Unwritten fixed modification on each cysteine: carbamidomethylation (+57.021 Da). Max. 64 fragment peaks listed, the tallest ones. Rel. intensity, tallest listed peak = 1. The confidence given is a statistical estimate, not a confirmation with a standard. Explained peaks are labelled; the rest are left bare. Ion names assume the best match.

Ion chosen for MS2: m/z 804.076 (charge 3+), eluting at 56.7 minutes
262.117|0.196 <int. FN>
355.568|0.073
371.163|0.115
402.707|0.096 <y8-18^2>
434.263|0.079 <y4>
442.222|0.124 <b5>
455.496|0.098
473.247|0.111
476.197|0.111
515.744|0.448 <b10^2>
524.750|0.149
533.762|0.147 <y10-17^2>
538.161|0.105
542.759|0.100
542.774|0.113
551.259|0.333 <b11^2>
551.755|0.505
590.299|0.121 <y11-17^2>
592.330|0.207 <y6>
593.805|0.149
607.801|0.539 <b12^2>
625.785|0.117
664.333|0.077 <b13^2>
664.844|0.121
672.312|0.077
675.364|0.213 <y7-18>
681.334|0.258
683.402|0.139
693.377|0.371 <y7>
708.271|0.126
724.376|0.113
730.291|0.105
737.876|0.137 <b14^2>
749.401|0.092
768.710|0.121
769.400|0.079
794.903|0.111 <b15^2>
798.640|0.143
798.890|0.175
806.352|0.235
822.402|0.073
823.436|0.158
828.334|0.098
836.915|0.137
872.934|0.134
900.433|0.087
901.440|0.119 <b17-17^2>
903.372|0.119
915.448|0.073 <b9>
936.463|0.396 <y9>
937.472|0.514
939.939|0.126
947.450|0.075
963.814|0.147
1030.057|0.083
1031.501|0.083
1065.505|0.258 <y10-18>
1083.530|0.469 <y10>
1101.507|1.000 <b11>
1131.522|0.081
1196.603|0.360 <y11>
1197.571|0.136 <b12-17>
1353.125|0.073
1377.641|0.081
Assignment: VVGEGKEDTDAIIFNETGTSVTK [near certain, 99%]
Elemental formula: C103H168N26O40
Calculated mass: 2409.1911 Da
Matched intensity: 52%
Backbone bonds with an ion: 11 of 22
Source protein: Lipoprotein (SAMN05444388_105245, A0A1M5P7G3)
Location: 55-77
Species: Flavobacterium johnsoniae

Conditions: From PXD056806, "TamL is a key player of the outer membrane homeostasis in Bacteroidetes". The sample comes from Flavobacterium johnsoniae. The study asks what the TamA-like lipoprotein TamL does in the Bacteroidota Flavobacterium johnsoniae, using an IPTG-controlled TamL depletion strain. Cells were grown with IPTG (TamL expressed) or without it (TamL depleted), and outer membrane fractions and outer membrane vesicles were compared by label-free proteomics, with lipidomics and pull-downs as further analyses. Proteins were cut into peptides with trypsin. For these measurements the instrument was timsTOF Pro.